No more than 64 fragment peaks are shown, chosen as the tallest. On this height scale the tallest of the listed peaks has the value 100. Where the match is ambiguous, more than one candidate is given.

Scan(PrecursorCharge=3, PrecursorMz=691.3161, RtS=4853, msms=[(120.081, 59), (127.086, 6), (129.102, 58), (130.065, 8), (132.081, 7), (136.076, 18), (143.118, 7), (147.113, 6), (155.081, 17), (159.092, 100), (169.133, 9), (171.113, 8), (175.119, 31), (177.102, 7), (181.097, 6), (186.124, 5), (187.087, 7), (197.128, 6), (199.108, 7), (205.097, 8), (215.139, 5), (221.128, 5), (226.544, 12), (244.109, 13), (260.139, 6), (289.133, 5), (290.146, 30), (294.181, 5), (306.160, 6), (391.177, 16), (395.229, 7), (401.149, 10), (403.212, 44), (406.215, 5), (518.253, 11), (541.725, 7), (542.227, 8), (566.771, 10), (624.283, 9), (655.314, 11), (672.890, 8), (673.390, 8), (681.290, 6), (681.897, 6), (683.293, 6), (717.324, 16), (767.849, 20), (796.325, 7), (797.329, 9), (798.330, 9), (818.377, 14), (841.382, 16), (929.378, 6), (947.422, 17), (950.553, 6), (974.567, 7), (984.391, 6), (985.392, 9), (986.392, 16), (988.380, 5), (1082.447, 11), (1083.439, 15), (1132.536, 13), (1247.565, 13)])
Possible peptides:
1. FGWFTWDGKEYHLDDR [99%]
Mods: none
Formula: C98H126N24O27
Precursor error: +2.0 ppm
Backbone bonds with an ion: 12 of 15
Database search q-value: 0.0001
Protein match: Carbohydrate ABC transporter substrate-binding protein, CUT1 family (Ferpe_0815, H9UBN8)
Location: 192-207
Organism: Fervidobacterium pennivorans
Precursor neutral mass: 2070.926 Da
Order not fixed by the main ion series: F1-G2, G8-K9, L13-D14
What each peak is:
175.119 y1
290.146 y2
518.253 y4
655.314 y5
818.377 y6
947.422 y7
1132.536 y9
566.771 y9^2+
1247.565 y10
624.283 y10^2+
717.324 y11^2+
767.849 y12^2+
841.382 y13^2+
205.097 b2
391.177 b3
187.087 b2-18
177.102 a2
186.124 internal GK
244.109 internal GW
120.081 imm(F)
136.076 imm(Y)
159.092 imm(W)

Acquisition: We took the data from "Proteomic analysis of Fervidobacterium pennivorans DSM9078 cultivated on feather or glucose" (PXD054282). Material from Fervidobacterium pennivorans DSM 9078 was analysed. The sample: strain: DSM 9078; genome: CP003260. The enzyme used for digestion was trypsin. Instrument | Orbitrap Exploris 480.